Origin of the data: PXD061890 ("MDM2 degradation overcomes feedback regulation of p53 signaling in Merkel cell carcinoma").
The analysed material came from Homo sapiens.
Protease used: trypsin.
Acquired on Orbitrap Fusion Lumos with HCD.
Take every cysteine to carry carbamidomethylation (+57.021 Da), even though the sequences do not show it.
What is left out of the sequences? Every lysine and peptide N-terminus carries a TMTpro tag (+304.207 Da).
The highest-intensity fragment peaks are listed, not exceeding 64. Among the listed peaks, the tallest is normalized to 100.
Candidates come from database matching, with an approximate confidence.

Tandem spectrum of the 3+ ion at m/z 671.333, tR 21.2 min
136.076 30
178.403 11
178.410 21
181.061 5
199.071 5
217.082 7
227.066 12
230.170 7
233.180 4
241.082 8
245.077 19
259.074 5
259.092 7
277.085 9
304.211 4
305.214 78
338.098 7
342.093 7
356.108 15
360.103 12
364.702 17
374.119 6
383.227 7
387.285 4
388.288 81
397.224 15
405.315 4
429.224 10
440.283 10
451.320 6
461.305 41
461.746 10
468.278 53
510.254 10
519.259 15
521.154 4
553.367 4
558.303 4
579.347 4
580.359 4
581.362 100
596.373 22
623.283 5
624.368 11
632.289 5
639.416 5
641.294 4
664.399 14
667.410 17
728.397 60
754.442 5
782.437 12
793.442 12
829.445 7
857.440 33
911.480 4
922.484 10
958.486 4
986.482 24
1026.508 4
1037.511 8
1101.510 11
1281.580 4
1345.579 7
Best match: none found
Neutral mass: 2010.977 Da